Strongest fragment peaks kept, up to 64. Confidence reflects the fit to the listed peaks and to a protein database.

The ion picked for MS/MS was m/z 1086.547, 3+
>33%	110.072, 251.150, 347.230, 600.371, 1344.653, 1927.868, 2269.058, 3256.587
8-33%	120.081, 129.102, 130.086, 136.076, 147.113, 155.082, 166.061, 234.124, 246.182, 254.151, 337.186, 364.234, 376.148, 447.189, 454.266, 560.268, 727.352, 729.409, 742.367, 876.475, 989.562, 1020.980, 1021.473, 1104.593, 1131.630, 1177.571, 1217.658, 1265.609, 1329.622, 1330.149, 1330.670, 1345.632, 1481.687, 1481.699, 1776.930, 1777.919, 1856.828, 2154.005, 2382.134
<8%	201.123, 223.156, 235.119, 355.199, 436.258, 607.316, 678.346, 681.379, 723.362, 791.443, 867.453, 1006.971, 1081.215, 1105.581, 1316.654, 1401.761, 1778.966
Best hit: RFITYWGYQEHPYDALLDLFEPGVTVK
Est. probability: 0.99
Molecular formula: C156H221N35O42; Intensity explained: 70%; Bonds covered: 15 of 26; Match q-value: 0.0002; From protein: Carboxypeptidase 1 (ypwA, P50848); Neutral mass: 3256.619 Da; Order not shown by the fragments: R1-Y5, G7-E10, P12-D14, P22-V24
Peak identities: 110.072 [immonium H], 120.081 [immonium F], 129.102 [y1-H2O], 130.086 [y1-NH3], 136.076 [immonium Y], 147.113 [y1], 155.082 [internal PG], 201.123 [internal VT], 235.119 [internal HP], 246.182 [y2], 251.150 [b4-NH3^2], 254.151 [internal PGV], 347.230 [y3], 355.199 [internal PGVT], 376.148 [internal PYD], 447.189 [internal PYDA], 454.266 [internal PGVTV], 560.268 [internal PYDAL], 600.371 [y6], 681.379 [b5], 729.409 [y7], 867.453 [b6], 876.475 [y8], 989.562 [y9], 1020.980 [b16^2], 1021.473 [b16^2+i], 1104.593 [y10], 1217.658 [y11], 1329.622 [b21^2], 1344.653 [b10], 1481.699 [b11], 1776.930 [y16], 1777.919 [y16+i], 1856.828 [b14], 1927.868 [b15], 2154.005 [b17], 2269.058 [b18], 2382.134 [b19]

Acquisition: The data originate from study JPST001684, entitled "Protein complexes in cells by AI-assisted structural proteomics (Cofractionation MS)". Sample from Bacillus subtilis subsp. subtilis str. 168. Recorded for this sample: strain: 168. Proteins were subjected to digestion with trypsin. Mass spectrometer: Q Exactive.